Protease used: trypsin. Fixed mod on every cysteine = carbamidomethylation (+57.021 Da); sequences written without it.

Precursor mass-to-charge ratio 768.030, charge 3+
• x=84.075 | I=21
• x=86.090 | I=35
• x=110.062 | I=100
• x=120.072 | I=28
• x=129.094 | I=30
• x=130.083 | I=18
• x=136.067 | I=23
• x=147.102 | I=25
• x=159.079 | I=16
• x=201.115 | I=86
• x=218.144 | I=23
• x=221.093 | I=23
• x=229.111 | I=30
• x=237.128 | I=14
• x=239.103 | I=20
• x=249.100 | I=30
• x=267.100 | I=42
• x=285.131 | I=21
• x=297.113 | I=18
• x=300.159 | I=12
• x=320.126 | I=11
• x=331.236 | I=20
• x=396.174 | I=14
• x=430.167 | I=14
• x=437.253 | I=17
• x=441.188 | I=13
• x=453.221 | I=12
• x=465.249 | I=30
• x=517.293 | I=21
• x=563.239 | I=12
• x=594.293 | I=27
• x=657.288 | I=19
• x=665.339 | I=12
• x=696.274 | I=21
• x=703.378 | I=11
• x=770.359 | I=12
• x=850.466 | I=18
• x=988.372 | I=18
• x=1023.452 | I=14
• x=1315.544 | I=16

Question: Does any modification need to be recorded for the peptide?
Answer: No modification to report.

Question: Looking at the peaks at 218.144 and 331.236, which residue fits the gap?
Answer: The two peaks differ by 113.092; this matches leucine or isoleucine (L/I), residue mass 113.084.

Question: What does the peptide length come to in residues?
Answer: 19 residues in total.

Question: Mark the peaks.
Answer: 130.083 y1-NH3, 218.144 y2, 229.111 b2, 300.159 internal GEL, 331.236 y3, 437.253 a4, 465.249 b4, 517.293 y5, 594.293 b5, 665.339 b6, 703.378 y6, 850.466 y7, 1023.452 b9, 1315.544 b11

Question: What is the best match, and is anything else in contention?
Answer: DLVHEANEDYEHFWGELAK, 99%

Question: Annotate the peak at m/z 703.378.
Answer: That peak, m/z 703.378, is y6: the last 6 residues (WGELAK), charge 1+.

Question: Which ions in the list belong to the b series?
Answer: b2, b4, b5, b6, b9 and b11.